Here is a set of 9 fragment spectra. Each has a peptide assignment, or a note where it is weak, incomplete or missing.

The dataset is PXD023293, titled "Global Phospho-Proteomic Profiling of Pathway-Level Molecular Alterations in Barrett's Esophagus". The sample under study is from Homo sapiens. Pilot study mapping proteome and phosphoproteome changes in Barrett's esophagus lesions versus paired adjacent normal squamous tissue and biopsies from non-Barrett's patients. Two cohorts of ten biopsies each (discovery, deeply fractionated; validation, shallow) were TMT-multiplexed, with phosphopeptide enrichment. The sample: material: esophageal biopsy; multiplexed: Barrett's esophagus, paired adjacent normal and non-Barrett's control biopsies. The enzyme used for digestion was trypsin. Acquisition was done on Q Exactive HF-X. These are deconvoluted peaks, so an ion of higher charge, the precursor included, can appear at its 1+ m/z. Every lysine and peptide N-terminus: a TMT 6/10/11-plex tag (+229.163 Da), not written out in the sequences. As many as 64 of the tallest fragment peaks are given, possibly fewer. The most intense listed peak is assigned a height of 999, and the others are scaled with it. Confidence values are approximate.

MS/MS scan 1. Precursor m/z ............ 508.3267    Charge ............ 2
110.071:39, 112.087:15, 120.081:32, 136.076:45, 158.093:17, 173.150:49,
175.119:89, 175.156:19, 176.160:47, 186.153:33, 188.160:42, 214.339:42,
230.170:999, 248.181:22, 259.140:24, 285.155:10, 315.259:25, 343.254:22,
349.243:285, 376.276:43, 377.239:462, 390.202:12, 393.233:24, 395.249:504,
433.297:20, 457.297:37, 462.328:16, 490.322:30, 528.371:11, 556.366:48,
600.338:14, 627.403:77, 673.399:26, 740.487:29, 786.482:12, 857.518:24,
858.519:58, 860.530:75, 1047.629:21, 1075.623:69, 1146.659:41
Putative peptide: LNVALTR (confidence 0.75) or LNVAITR (confidence 0.05)
Observed mass: 1014.639 Da
What each peak is for the first candidate:
110.071:39 = ?, 112.087:15 = imm R-NH3, 120.081:32 = ?, 136.076:45 = ?, 158.093:17 = y1-NH3, 173.150:49 = ?,
175.119:89 = y1, 175.156:19 = ?, 176.160:47 = ?, 186.153:33 = ?, 188.160:42 = ?, 214.339:42 = ?,
230.170:999 = tag ion, 248.181:22 = ?, 259.140:24 = y2-NH3, 285.155:10 = ?, 315.259:25 = a1, 343.254:22 = b1,
349.243:285 = ?, 376.276:43 = ?, 377.239:462 = ?, 390.202:12 = ?, 393.233:24 = ?, 395.249:504 = ?,
433.297:20 = ?, 457.297:37 = b2, 462.328:16 = ?, 490.322:30 = ?, 528.371:11 = a3, 556.366:48 = b3,
600.338:14 = ?, 627.403:77 = b4, 673.399:26 = y6, 740.487:29 = b5, 786.482:12 = ?, 857.518:24 = ?,
858.519:58 = ?, 860.530:75 = ?, 1047.629:21 = ?, 1075.623:69 = ?, 1146.659:41 = ?

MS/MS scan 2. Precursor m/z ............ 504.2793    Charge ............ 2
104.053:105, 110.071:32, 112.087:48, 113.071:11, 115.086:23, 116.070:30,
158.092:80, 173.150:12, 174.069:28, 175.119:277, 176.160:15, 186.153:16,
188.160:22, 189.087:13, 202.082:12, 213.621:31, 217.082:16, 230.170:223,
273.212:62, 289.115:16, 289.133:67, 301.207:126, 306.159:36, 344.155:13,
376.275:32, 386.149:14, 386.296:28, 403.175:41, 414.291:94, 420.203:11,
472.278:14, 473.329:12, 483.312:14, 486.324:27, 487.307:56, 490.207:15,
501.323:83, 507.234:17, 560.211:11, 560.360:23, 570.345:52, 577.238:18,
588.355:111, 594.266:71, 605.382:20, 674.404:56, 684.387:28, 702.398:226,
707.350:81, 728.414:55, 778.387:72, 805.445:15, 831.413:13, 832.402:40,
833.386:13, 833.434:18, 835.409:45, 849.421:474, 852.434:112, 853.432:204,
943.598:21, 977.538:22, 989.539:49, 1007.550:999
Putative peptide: AISSNMR (confidence 0.90)
Molecular formula: C38[13C]4H75N12[15N]O13S
Organism: Homo sapiens
Observed mass: 1006.544 Da
What each peak is:
104.053:105 = imm M, 110.071:32 = ?, 112.087:48 = imm R-NH3, 113.071:11 = ?, 115.086:23 = ?, 116.070:30 = ?,
158.092:80 = y1-NH3, 173.150:12 = ?, 174.069:28 = ?, 175.119:277 = y1, 176.160:15 = ?, 186.153:16 = ?,
188.160:22 = ?, 189.087:13 = ?, 202.082:12 = ?, 213.621:31 = ?, 217.082:16 = ?, 230.170:223 = tag ion,
273.212:62 = a1, 289.115:16 = internal SSN, 289.133:67 = y2-NH3, 301.207:126 = b1, 306.159:36 = y2, 344.155:13 = ?,
376.275:32 = ?, 386.149:14 = ?, 386.296:28 = a2, 403.175:41 = y3-NH3, 414.291:94 = b2, 420.203:11 = y3,
472.278:14 = ?, 473.329:12 = a3, 483.312:14 = b3-H2O, 486.324:27 = ?, 487.307:56 = ?, 490.207:15 = y4-NH3,
501.323:83 = b3, 507.234:17 = y4, 560.211:11 = ?, 560.360:23 = a4, 570.345:52 = b4-H2O, 577.238:18 = y5-NH3,
588.355:111 = b4, 594.266:71 = y5, 605.382:20 = ?, 674.404:56 = a5, 684.387:28 = b5-H2O, 702.398:226 = b5,
707.350:81 = y6, 728.414:55 = ?, 778.387:72 = ?, 805.445:15 = a6, 831.413:13 = ?, 832.402:40 = ?,
833.386:13 = ?, 833.434:18 = b6, 835.409:45 = ?, 849.421:474 = ?, 852.434:112 = ?, 853.432:204 = ?,
943.598:21 = ?, 977.538:22 = ?, 989.539:49 = ?, 1007.550:999 = p

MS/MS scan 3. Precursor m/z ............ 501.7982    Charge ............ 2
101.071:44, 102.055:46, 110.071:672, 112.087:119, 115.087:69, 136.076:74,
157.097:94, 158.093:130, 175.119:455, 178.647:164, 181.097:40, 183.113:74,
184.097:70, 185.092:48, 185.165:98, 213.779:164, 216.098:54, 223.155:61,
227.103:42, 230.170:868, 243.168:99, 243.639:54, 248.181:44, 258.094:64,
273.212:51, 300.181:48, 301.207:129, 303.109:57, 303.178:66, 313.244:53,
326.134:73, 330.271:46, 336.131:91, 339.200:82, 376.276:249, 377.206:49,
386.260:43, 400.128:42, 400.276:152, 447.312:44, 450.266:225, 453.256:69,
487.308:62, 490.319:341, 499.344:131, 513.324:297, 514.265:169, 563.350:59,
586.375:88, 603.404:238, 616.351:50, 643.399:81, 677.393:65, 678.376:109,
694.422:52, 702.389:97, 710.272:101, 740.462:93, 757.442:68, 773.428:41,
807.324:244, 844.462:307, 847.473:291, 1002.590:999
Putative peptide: AVVSGNAR (confidence 0.85)
Molecular formula: C39[13C]4H76N13[15N]O13
Organism: Homo sapiens
Observed mass: 1001.582 Da
What each peak is:
101.071:44 = ?, 102.055:46 = ?, 110.071:672 = ?, 112.087:119 = imm R-NH3, 115.087:69 = ?, 136.076:74 = ?,
157.097:94 = ?, 158.093:130 = y1-NH3, 175.119:455 = y1, 178.647:164 = ?, 181.097:40 = ?, 183.113:74 = ?,
184.097:70 = ?, 185.092:48 = ?, 185.165:98 = ?, 213.779:164 = ?, 216.098:54 = ?, 223.155:61 = ?,
227.103:42 = ?, 230.170:868 = tag ion, 243.168:99 = ?, 243.639:54 = ?, 248.181:44 = ?, 258.094:64 = ?,
273.212:51 = a1, 300.181:48 = ?, 301.207:129 = b1, 303.109:57 = ?, 303.178:66 = ?, 313.244:53 = ?,
326.134:73 = ?, 330.271:46 = ?, 336.131:91 = ?, 339.200:82 = ?, 376.276:249 = ?, 377.206:49 = ?,
386.260:43 = ?, 400.128:42 = ?, 400.276:152 = b2, 447.312:44 = ?, 450.266:225 = ?, 453.256:69 = ?,
487.308:62 = ?, 490.319:341 = ?, 499.344:131 = b3, 513.324:297 = ?, 514.265:169 = ?, 563.350:59 = ?,
586.375:88 = b4, 603.404:238 = ?, 616.351:50 = ?, 643.399:81 = b5, 677.393:65 = ?, 678.376:109 = ?,
694.422:52 = ?, 702.389:97 = y7, 710.272:101 = ?, 740.462:93 = ?, 757.442:68 = b6, 773.428:41 = ?,
807.324:244 = ?, 844.462:307 = ?, 847.473:291 = ?, 1002.590:999 = p

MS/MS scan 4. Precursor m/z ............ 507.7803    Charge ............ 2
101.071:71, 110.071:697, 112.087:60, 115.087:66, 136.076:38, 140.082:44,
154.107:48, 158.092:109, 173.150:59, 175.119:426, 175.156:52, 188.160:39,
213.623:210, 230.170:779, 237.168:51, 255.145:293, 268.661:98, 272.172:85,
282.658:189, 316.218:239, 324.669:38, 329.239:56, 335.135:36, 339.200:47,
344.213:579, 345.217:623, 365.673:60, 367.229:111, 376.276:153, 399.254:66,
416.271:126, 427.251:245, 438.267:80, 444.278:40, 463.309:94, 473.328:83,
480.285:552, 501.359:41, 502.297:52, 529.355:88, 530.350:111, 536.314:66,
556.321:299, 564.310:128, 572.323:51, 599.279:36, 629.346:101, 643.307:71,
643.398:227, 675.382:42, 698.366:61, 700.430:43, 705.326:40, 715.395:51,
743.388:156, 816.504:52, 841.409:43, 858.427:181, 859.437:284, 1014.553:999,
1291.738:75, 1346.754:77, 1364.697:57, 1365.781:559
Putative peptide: NDLGNPR (confidence 0.80)
Observed mass: 1013.546 Da
What each peak is:
101.071:71 = ?, 110.071:697 = ?, 112.087:60 = imm R-NH3, 115.087:66 = ?, 136.076:38 = ?, 140.082:44 = ?,
154.107:48 = ?, 158.092:109 = y1-NH3, 173.150:59 = ?, 175.119:426 = y1, 175.156:52 = ?, 188.160:39 = ?,
213.623:210 = ?, 230.170:779 = tag ion, 237.168:51 = ?, 255.145:293 = y2-NH3, 268.661:98 = ?, 272.172:85 = y2,
282.658:189 = ?, 316.218:239 = a1, 324.669:38 = ?, 329.239:56 = ?, 335.135:36 = ?, 339.200:47 = ?,
344.213:579 = b1, 345.217:623 = ?, 365.673:60 = ?, 367.229:111 = ?, 376.276:153 = ?, 399.254:66 = ?,
416.271:126 = ?, 427.251:245 = ?, 438.267:80 = ?, 444.278:40 = ?, 463.309:94 = ?, 473.328:83 = ?,
480.285:552 = ?, 501.359:41 = ?, 502.297:52 = ?, 529.355:88 = ?, 530.350:111 = ?, 536.314:66 = ?,
556.321:299 = y5, 564.310:128 = ?, 572.323:51 = b3, 599.279:36 = ?, 629.346:101 = b4, 643.307:71 = ?,
643.398:227 = ?, 675.382:42 = ?, 698.366:61 = ?, 700.430:43 = ?, 705.326:40 = ?, 715.395:51 = a5,
743.388:156 = b5, 816.504:52 = ?, 841.409:43 = ?, 858.427:181 = ?, 859.437:284 = ?, 1014.553:999 = p,
1291.738:75 = ?, 1346.754:77 = ?, 1364.697:57 = ?, 1365.781:559 = ?

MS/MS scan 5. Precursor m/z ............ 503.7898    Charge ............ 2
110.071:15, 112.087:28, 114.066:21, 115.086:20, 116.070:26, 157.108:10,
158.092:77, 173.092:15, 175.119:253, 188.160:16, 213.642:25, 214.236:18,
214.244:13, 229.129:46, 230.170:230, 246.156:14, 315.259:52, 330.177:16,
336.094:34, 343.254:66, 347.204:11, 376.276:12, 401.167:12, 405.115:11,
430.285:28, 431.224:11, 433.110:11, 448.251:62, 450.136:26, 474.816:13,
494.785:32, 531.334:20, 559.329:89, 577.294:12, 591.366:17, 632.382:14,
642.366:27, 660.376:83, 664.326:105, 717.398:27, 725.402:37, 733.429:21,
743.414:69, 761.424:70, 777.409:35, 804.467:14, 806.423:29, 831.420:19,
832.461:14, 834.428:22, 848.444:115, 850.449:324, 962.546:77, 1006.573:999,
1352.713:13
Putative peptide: ISETTAR (confidence 0.90)
Molecular formula: C39[13C]4H76N11[15N]O15
Organism: Homo sapiens
Observed mass: 1005.565 Da
What each peak is:
110.071:15 = ?, 112.087:28 = imm R-NH3, 114.066:21 = ?, 115.086:20 = ?, 116.070:26 = ?, 157.108:10 = y1-H2O,
158.092:77 = y1-NH3, 173.092:15 = ?, 175.119:253 = y1, 188.160:16 = ?, 213.642:25 = ?, 214.236:18 = ?,
214.244:13 = ?, 229.129:46 = y2-NH3, 230.170:230 = tag ion, 246.156:14 = y2, 315.259:52 = a1, 330.177:16 = y3-NH3,
336.094:34 = ?, 343.254:66 = b1, 347.204:11 = y3, 376.276:12 = ?, 401.167:12 = ?, 405.115:11 = ?,
430.285:28 = b2, 431.224:11 = y4-NH3, 433.110:11 = ?, 448.251:62 = y4, 450.136:26 = ?, 474.816:13 = ?,
494.785:32 = p-H2O^2+, 531.334:20 = a3, 559.329:89 = b3, 577.294:12 = y5, 591.366:17 = ?, 632.382:14 = a4,
642.366:27 = b4-H2O, 660.376:83 = b4, 664.326:105 = y6, 717.398:27 = ?, 725.402:37 = ?, 733.429:21 = a5,
743.414:69 = b5-H2O, 761.424:70 = b5, 777.409:35 = ?, 804.467:14 = a6, 806.423:29 = ?, 831.420:19 = ?,
832.461:14 = b6, 834.428:22 = ?, 848.444:115 = ?, 850.449:324 = ?, 962.546:77 = ?, 1006.573:999 = p,
1352.713:13 = ?

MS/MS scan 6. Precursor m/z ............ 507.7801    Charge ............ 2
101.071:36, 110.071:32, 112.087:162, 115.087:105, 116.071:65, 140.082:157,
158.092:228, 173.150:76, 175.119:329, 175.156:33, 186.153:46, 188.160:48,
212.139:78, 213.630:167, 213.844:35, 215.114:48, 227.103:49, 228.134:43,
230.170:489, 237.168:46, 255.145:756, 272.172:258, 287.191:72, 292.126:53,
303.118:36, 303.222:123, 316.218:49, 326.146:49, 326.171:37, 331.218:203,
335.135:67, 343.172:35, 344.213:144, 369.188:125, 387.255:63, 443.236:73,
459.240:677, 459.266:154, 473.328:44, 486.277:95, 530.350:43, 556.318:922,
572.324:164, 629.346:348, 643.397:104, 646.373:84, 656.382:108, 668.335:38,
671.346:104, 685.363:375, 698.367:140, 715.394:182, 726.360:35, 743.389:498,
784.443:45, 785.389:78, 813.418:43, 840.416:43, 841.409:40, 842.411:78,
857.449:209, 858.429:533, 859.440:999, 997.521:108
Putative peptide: NDLGNPR (confidence 0.80)
Observed mass: 1013.546 Da
What each peak is:
101.071:36 = ?, 110.071:32 = ?, 112.087:162 = imm R-NH3, 115.087:105 = ?, 116.071:65 = ?, 140.082:157 = ?,
158.092:228 = y1-NH3, 173.150:76 = ?, 175.119:329 = y1, 175.156:33 = ?, 186.153:46 = ?, 188.160:48 = ?,
212.139:78 = ?, 213.630:167 = ?, 213.844:35 = ?, 215.114:48 = ?, 227.103:49 = ?, 228.134:43 = ?,
230.170:489 = tag ion, 237.168:46 = ?, 255.145:756 = y2-NH3, 272.172:258 = y2, 287.191:72 = ?, 292.126:53 = ?,
303.118:36 = ?, 303.222:123 = ?, 316.218:49 = a1, 326.146:49 = ?, 326.171:37 = ?, 331.218:203 = ?,
335.135:67 = ?, 343.172:35 = ?, 344.213:144 = b1, 369.188:125 = y3-NH3, 387.255:63 = ?, 443.236:73 = y4,
459.240:677 = b2, 459.266:154 = ?, 473.328:44 = ?, 486.277:95 = ?, 530.350:43 = ?, 556.318:922 = y5,
572.324:164 = b3, 629.346:348 = b4, 643.397:104 = ?, 646.373:84 = ?, 656.382:108 = ?, 668.335:38 = ?,
671.346:104 = y6, 685.363:375 = ?, 698.367:140 = ?, 715.394:182 = a5, 726.360:35 = b5-NH3, 743.389:498 = b5,
784.443:45 = ?, 785.389:78 = ?, 813.418:43 = ?, 840.416:43 = ?, 841.409:40 = ?, 842.411:78 = ?,
857.449:209 = ?, 858.429:533 = ?, 859.440:999 = ?, 997.521:108 = ?

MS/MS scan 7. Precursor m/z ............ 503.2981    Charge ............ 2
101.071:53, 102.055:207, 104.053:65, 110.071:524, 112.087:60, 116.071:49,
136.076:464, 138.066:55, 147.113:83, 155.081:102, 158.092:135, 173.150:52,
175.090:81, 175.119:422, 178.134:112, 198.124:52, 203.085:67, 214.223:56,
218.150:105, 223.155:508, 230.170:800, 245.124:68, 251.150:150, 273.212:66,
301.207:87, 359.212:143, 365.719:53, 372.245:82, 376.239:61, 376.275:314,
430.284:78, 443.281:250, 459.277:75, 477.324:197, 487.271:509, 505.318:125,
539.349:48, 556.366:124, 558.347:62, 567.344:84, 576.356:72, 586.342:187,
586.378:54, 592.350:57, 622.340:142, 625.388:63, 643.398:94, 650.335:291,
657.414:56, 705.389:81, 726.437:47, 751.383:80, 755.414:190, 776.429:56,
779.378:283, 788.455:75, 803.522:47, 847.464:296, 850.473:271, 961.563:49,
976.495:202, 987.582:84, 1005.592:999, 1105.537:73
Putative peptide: AAAISTSR (confidence 0.75)
Observed mass: 1004.582 Da
What each peak is:
101.071:53 = ?, 102.055:207 = ?, 104.053:65 = ?, 110.071:524 = ?, 112.087:60 = imm R-NH3, 116.071:49 = ?,
136.076:464 = ?, 138.066:55 = ?, 147.113:83 = ?, 155.081:102 = ?, 158.092:135 = y1-NH3, 173.150:52 = ?,
175.090:81 = ?, 175.119:422 = y1, 178.134:112 = ?, 198.124:52 = ?, 203.085:67 = ?, 214.223:56 = ?,
218.150:105 = ?, 223.155:508 = ?, 230.170:800 = tag ion, 245.124:68 = y2-NH3, 251.150:150 = ?, 273.212:66 = a1,
301.207:87 = b1, 359.212:143 = ?, 365.719:53 = ?, 372.245:82 = b2, 376.239:61 = ?, 376.275:314 = ?,
430.284:78 = ?, 443.281:250 = b3, 459.277:75 = ?, 477.324:197 = ?, 487.271:509 = ?, 505.318:125 = ?,
539.349:48 = ?, 556.366:124 = b4, 558.347:62 = ?, 567.344:84 = ?, 576.356:72 = ?, 586.342:187 = ?,
586.378:54 = ?, 592.350:57 = ?, 622.340:142 = ?, 625.388:63 = b5-H2O, 643.398:94 = b5, 650.335:291 = ?,
657.414:56 = ?, 705.389:81 = y7, 726.437:47 = b6-H2O, 751.383:80 = ?, 755.414:190 = ?, 776.429:56 = ?,
779.378:283 = ?, 788.455:75 = ?, 803.522:47 = ?, 847.464:296 = ?, 850.473:271 = ?, 961.563:49 = ?,
976.495:202 = ?, 987.582:84 = ?, 1005.592:999 = p, 1105.537:73 = ?

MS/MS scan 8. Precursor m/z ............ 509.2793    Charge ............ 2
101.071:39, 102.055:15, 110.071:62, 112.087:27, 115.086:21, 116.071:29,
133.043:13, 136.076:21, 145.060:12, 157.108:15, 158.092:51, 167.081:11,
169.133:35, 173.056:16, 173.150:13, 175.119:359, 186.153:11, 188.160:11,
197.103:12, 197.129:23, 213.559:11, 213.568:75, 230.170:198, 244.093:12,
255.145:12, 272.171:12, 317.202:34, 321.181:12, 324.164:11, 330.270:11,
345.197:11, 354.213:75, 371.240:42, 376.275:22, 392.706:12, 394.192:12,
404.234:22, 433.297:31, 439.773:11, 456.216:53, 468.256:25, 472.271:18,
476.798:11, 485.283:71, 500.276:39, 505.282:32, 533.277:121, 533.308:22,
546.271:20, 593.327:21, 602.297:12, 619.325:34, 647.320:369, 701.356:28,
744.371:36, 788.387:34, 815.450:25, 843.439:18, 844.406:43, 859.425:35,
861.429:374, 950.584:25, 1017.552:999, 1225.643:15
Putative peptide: SSENPVR (confidence 0.80)
Observed mass: 1016.544 Da
What each peak is:
101.071:39 = ?, 102.055:15 = imm E, 110.071:62 = ?, 112.087:27 = imm R-NH3, 115.086:21 = ?, 116.071:29 = ?,
133.043:13 = ?, 136.076:21 = ?, 145.060:12 = ?, 157.108:15 = y1-H2O, 158.092:51 = y1-NH3, 167.081:11 = ?,
169.133:35 = ?, 173.056:16 = ?, 173.150:13 = ?, 175.119:359 = y1, 186.153:11 = ?, 188.160:11 = ?,
197.103:12 = ?, 197.129:23 = ?, 213.559:11 = ?, 213.568:75 = ?, 230.170:198 = tag ion, 244.093:12 = ?,
255.145:12 = ?, 272.171:12 = ?, 317.202:34 = b1, 321.181:12 = ?, 324.164:11 = ?, 330.270:11 = ?,
345.197:11 = ?, 354.213:75 = y3-NH3, 371.240:42 = y3, 376.275:22 = ?, 392.706:12 = ?, 394.192:12 = ?,
404.234:22 = b2, 433.297:31 = ?, 439.773:11 = ?, 456.216:53 = ?, 468.256:25 = y4-NH3, 472.271:18 = ?,
476.798:11 = ?, 485.283:71 = y4, 500.276:39 = p-H2O^2+, 505.282:32 = a3, 533.277:121 = b3, 533.308:22 = ?,
546.271:20 = ?, 593.327:21 = ?, 602.297:12 = ?, 619.325:34 = a4, 647.320:369 = b4, 701.356:28 = y6,
744.371:36 = b5, 788.387:34 = ?, 815.450:25 = a6, 843.439:18 = b6, 844.406:43 = ?, 859.425:35 = ?,
861.429:374 = ?, 950.584:25 = ?, 1017.552:999 = p, 1225.643:15 = ?

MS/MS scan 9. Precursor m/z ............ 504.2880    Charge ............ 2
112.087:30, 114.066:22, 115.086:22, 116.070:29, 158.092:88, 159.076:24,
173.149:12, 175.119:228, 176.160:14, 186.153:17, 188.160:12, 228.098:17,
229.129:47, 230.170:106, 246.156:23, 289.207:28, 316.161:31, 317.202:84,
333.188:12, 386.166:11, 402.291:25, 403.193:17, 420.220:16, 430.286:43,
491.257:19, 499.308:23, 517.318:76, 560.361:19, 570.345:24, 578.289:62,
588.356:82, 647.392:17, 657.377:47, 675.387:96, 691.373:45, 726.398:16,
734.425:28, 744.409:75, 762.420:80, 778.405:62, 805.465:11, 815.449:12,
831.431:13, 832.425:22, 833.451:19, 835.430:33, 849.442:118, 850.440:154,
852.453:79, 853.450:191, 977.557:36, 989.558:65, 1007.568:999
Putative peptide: SISASSAR (confidence 0.95)
Molecular formula: C38[13C]4H75N12[15N]O15
Organism: Homo sapiens
Observed mass: 1006.561 Da
What each peak is:
112.087:30 = imm R-NH3, 114.066:22 = ?, 115.086:22 = ?, 116.070:29 = ?, 158.092:88 = y1-NH3, 159.076:24 = ?,
173.149:12 = ?, 175.119:228 = y1, 176.160:14 = ?, 186.153:17 = ?, 188.160:12 = ?, 228.098:17 = ?,
229.129:47 = y2-NH3, 230.170:106 = tag ion, 246.156:23 = y2, 289.207:28 = a1, 316.161:31 = y3-NH3, 317.202:84 = b1,
333.188:12 = y3, 386.166:11 = ?, 402.291:25 = a2, 403.193:17 = y4-NH3, 420.220:16 = y4, 430.286:43 = b2,
491.257:19 = y5, 499.308:23 = b3-H2O, 517.318:76 = b3, 560.361:19 = a4, 570.345:24 = b4-H2O, 578.289:62 = y6,
588.356:82 = b4, 647.392:17 = a5, 657.377:47 = b5-H2O, 675.387:96 = b5, 691.373:45 = y7, 726.398:16 = ?,
734.425:28 = a6, 744.409:75 = b6-H2O, 762.420:80 = b6, 778.405:62 = ?, 805.465:11 = a7, 815.449:12 = b7-H2O,
831.431:13 = ?, 832.425:22 = ?, 833.451:19 = b7, 835.430:33 = ?, 849.442:118 = ?, 850.440:154 = ?,
852.453:79 = ?, 853.450:191 = ?, 977.557:36 = ?, 989.558:65 = ?, 1007.568:999 = p